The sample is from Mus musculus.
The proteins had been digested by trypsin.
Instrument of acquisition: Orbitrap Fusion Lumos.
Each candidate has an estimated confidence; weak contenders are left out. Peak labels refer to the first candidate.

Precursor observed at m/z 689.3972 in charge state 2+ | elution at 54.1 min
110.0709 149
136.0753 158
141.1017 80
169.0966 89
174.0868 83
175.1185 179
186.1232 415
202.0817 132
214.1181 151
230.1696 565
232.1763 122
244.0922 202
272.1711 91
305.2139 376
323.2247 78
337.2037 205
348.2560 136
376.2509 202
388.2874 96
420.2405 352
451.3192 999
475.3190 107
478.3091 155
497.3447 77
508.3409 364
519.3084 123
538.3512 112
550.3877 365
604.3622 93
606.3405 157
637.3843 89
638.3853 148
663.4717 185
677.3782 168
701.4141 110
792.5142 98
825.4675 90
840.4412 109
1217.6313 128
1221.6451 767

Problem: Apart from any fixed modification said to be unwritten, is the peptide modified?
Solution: Yes; a TMTpro tag on the N-terminus and a TMTpro tag on K7.

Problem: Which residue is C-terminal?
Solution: K = lysine.

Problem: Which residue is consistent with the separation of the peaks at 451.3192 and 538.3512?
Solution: That is a gap of 87.0320, so it matches serine (S) (residue mass 87.0320).

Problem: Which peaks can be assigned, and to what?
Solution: 451.32 y1 +K[TMTpro], 538.35 y2 +S, 701.41 y3 +Y, 420.24 b1 +[TMTpro]-D, 519.31 b2 +V, 606.34 b3 +S, 677.38 b4 +A, 840.44 b5 +Y, 136.08 immonium Y, 305.21 cleaved tag

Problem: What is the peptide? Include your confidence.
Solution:
* [TMTpro]-DVSAYSK[TMTpro]: very strong

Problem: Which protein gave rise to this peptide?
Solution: Plectin (Plec, Q9QXS1), residues 4571 to 4577.